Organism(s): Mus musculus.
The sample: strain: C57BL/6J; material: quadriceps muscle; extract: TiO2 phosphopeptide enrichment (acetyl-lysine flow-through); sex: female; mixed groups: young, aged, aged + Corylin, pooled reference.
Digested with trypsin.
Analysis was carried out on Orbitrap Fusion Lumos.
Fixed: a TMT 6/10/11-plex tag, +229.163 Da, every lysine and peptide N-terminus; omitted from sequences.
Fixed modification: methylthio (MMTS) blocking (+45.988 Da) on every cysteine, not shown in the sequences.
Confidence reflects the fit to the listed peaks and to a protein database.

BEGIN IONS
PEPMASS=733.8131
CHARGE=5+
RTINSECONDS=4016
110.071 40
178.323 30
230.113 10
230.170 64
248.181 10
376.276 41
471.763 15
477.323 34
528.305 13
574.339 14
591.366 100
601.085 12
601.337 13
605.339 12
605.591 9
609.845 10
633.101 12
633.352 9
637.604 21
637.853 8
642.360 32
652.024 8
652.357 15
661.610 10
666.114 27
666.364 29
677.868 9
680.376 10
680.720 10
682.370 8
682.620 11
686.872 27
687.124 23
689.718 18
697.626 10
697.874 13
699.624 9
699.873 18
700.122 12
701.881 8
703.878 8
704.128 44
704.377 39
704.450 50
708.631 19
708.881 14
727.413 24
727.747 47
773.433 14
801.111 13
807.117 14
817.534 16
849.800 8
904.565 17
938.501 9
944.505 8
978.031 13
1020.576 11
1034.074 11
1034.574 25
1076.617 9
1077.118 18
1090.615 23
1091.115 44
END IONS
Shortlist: {"RVAEQELLDASERVQLLHTQNTSLINTK": "fairly confident, 90%"}
Calculated monoisotopic mass: 3664.0314 Da
Matched intensity: 51%
Protein match: Myosin-4 (Myh4, Q5SX39)
Position in protein: 1704-1731
Measured neutral mass: 3664.029 Da
Interpreted peaks:
* 110.071 = immonium H
* 230.170 = tag ion
* 376.276 = y1
* 471.763 = b6^2
* 477.323 = y2
* 528.305 = b7^2
* 574.339 = y3-NH3
* 591.366 = y3
* 633.352 = b9-H2O^2
* 642.360 = b9^2
* 652.024 = b15^3
* 652.357 = b15^3 M+1
* 689.718 = b16^3
* 704.450 = y4
* 727.413 = b17^3
* 727.747 = b17^3 M+1
* 817.534 = y5
* 904.565 = y6
* 1034.074 = b16^2
* 1034.574 = b16^2 M+1
* 1090.615 = b17^2
* 1091.115 = b17^2 M+1